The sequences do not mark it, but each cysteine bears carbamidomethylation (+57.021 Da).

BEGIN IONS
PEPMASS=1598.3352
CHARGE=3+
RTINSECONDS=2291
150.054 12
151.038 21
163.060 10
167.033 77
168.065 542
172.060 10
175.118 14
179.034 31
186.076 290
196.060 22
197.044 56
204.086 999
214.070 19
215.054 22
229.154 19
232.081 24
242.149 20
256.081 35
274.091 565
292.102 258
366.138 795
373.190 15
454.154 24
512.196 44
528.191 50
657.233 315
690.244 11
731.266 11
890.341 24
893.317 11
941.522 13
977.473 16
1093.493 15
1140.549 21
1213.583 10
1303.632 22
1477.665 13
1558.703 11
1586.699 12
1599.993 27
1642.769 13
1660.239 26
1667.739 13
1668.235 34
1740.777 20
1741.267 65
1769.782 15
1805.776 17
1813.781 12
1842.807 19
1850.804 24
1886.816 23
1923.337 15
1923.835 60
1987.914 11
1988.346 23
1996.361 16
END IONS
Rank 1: IQMLSFAGEPLPQN(HexNAc5Hex6Fuc1NeuAc2)SSMAR [0.90]
Elemental formula: C193H314N32O103S2 | Calculated mass: 4791.9758 Da | Precursor mass error: +1.7 ppm | Bonds covered: 4 of 18 | Observed mass: 4791.984 Da
Peak annotations:
ox HexNAc-2H2O 168.07
y1 175.12
ox HexNAc-H2O 186.08
ox HexNAc 204.09
b2 242.15
ox NeuAc-H2O 274.09
ox NeuAc 292.10
ox HexHexNAc 366.14
b3 373.19
ox HexHexNAcFuc 512.20
ox Hex2HexNAc 528.19
ox HexHexNAcNeuAc 657.23
b9 977.47
Y1 2+ 1140.55
Y1+Fuc 2+ 1213.58

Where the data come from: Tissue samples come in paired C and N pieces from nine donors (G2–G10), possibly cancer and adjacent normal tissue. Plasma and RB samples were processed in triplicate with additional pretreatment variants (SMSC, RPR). The enzyme used for digestion was trypsin. For these spectra the fragmentation method was HCD.